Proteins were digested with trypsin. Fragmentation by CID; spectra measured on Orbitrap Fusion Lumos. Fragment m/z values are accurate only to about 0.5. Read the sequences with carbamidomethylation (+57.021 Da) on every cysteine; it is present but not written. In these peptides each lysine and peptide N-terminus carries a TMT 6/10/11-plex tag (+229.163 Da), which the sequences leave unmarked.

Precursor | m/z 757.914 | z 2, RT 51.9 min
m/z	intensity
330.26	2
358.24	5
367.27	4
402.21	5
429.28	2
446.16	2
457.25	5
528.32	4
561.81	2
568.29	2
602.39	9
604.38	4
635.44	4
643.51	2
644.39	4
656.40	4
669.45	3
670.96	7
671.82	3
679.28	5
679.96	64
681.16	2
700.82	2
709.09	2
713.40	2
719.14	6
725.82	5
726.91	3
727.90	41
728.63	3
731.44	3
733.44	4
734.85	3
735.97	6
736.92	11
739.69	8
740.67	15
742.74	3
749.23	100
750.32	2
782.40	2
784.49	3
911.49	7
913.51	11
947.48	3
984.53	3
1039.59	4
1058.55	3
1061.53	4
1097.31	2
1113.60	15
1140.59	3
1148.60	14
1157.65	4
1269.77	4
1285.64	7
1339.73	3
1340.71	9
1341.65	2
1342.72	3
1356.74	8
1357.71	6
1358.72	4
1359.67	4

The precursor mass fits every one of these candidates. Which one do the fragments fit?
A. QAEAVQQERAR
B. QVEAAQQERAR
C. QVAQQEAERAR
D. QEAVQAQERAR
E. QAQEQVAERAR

C - QVAQQEAERAR. Matches (b and y ions) = 12 for A, 14 for B, 17 for C, 11 for D and 12 for E.

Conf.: very high
Ion assignments:
y3	402.21
y5	602.39
y6	731.44
y9	1058.55
y10	1157.65
b1	358.24
b2	457.25
b3	528.32
b4	656.40
b5	784.49
b6	913.51
b7	984.53
b8	1113.60
b9	1269.77
b10	1340.71
y6-18	713.40
y10-17	1140.59
a1	330.26
a2	429.28
p-18^2	749.23
b10 iso1	1341.65